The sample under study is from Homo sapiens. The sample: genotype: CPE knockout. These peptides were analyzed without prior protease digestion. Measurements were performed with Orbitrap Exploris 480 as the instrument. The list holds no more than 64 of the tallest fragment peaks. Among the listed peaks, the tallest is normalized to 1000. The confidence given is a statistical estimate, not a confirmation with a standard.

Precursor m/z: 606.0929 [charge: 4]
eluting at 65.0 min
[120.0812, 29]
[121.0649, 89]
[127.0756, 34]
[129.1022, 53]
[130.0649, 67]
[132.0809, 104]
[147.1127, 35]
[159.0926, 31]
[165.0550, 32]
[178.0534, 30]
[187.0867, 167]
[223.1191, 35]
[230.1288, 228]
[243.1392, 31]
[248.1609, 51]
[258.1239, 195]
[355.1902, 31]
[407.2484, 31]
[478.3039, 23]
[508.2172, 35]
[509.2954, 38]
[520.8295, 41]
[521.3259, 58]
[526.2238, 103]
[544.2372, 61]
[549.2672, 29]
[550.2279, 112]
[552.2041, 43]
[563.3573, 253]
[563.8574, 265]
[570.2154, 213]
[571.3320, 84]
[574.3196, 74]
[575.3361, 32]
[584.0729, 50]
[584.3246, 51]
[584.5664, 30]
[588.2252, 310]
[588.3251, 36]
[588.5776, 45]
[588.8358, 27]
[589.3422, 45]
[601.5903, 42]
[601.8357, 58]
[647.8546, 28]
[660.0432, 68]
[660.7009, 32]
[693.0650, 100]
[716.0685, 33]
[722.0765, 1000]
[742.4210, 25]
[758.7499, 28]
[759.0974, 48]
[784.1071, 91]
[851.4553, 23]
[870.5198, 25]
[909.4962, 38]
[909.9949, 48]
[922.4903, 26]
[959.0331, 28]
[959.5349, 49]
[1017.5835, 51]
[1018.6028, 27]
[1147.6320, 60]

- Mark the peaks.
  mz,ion
120.0812,Imm-F
129.1022,y(1)-H2O
147.1127,y(1)
159.0926,Imm-W
230.1288,a(2)
248.1609,y(2)
258.1239,b(2)
574.3196,y(10)++
575.3361,y(5)
584.3246,y(15)+++
588.3251,y(20)++++
588.5776,y(20)++++ M+1
601.5903,p-H2O++++
601.8357,p-NH3++++
647.8546,y(11)++
660.0432,y(17)+++
693.0650,y(18)+++
722.0765,y(19)+++
784.1071,y(20)+++
851.4553,y(7)
922.4903,y(8)
1147.6320,y(10)

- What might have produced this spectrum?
  AWSVARLSQKFPKAEFVEVTK
Certainty: probable